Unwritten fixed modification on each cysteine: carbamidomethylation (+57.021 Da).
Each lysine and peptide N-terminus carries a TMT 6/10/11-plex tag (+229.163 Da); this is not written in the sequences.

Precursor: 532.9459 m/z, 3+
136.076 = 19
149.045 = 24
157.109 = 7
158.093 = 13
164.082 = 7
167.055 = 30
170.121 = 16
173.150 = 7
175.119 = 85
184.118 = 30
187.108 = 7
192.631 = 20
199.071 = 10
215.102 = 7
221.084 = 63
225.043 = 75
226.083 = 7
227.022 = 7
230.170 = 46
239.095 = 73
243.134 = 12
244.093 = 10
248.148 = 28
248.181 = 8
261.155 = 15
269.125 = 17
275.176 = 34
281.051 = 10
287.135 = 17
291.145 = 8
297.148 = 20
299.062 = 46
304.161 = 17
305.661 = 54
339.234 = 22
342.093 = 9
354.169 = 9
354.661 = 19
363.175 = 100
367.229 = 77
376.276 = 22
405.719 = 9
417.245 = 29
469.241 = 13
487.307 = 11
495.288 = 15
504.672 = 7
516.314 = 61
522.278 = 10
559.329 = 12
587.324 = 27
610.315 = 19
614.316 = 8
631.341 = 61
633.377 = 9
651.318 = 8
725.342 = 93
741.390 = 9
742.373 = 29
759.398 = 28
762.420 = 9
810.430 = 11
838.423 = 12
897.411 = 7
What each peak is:
* 175.119 = y1
* 304.161 = y2
* 417.245 = y3
* 516.314 = y4
* 631.341 = y5
* 759.398 = y6
* 367.229 = b1
* 184.118 = b1²⁺
* 495.288 = b2
* 248.148 = b2²⁺
* 610.315 = b3
* 305.661 = b3²⁺
* 725.342 = b4
* 363.175 = b4²⁺
* 838.423 = b5
* 157.109 = y1-H2O
* 158.093 = y1-NH3
* 287.135 = y2-NH3
* 614.316 = y5-NH3
* 741.390 = y6-H2O
* 742.373 = y6-NH3
* 297.148 = b3-NH3²⁺
* 354.169 = b4-H2O²⁺
* 354.661 = b4-NH3²⁺
* 339.234 = a1
* 810.430 = a5
* 187.108 = internal DV-CO
* 215.102 = internal DV
* 243.134 = internal IE
* 244.093 = internal QD
* 230.170 = intact tag
Possible identities: {"HQDDLQDVIER": "almost certain, 99%"}
Precursor error: +3.3 ppm
Intensity explained: 60%
Bonds covered: 10 of 10
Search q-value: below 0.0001
Protein match: Deoxyribonuclease TATDN1 (Tatdn1, Q6P8M1)
Location: 28-38
Taxon: Mus musculus
Observed mass: 1595.816 Da
Stretches of unproven order: none

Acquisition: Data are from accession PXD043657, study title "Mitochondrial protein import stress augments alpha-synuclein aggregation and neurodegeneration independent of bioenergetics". The material is from Mus musculus. Sample conditions: material: spinal cord, Triton X-100 insoluble fraction; extract: 0.5% Triton X-100 insoluble fraction. Digestion was done with trypsin. The measurements were made on Orbitrap Fusion Lumos.